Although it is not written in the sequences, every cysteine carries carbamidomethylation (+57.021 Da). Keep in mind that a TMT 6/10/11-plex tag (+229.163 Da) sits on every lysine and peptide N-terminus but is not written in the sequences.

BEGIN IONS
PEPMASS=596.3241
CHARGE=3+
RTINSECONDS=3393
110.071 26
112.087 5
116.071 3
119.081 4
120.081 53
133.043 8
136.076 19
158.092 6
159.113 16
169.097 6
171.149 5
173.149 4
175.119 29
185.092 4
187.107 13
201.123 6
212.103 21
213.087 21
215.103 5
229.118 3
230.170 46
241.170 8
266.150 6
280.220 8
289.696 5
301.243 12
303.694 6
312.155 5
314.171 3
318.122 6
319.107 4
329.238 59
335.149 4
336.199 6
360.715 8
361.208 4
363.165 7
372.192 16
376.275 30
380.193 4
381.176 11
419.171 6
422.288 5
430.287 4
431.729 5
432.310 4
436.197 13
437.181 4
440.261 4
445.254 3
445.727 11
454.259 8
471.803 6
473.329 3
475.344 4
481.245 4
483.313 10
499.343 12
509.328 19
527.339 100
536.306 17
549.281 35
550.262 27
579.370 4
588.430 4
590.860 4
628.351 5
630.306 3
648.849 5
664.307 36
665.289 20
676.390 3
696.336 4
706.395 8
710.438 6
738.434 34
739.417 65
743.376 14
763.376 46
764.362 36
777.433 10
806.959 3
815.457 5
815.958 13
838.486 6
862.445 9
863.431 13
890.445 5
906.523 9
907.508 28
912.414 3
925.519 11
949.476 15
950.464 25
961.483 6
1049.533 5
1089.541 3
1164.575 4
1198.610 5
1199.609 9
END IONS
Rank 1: VPTPN(deam)VSVVDLTCR
How sure: strong
Mods: deamidation on N5
Monoisotopic mass: 1785.9498 Da
Mass error: +0.4 ppm
Bond coverage: 11 of 13
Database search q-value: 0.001
Measured neutral mass: 1785.950 Da
Residues the ladder does not order: P2-T3, P4-N5
Peak annotations:
* 175.119 = y1 +R
* 335.149 = y2 +C
* 436.197 = y3 +T
* 549.281 = y4 +L
* 664.307 = y5 +D
* 763.376 = y6 +V
* 862.445 = y7 +V
* 431.729 = y7++
* 949.476 = y8 +S
* 329.238 = b1 +V
* 527.339 = b3 +PT
* 739.417 = b5 +PN(deam)
* 838.486 = b6 +V
* 925.519 = b7 +S
* 158.092 = y1-NH3
* 318.122 = y2-NH3
* 419.171 = y3-NH3
* 509.328 = b3-H2O
* 907.508 = b7-H2O
* 301.243 = a1
* 499.343 = a3
* 159.113 = internal VS-CO
* 169.097 = internal VS-H2O
* 185.092 = internal PN(deam)-CO
* 187.107 = internal VS
* 201.123 = internal DL-CO
* 213.087 = internal PN(deam)
* 215.103 = internal N(deam)V
* 229.118 = internal DL
* 312.155 = internal PN(deam)V
* 314.171 = internal VVD
* 112.087 = Imm-R-NH3
* 133.043 = Imm-C(cam)
* 230.170 = intact tag

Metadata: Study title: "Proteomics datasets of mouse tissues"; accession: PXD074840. Sample organism: Mus musculus. The proteins underwent trypsin digestion. Setup: Orbitrap Exploris 240, HCD.